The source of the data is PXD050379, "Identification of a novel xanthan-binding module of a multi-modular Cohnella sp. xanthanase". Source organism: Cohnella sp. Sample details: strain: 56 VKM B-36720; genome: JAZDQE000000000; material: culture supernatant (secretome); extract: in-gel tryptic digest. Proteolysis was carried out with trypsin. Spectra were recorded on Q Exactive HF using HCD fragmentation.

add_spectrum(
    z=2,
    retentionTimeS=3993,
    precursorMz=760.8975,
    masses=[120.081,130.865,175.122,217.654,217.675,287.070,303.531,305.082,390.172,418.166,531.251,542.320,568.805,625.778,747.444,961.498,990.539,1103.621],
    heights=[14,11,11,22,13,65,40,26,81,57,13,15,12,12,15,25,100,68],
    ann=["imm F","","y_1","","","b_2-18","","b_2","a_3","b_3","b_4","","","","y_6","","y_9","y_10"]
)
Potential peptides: {"(ac)-M(ox)DIIGADFLNVVR": "tentative, 40%"}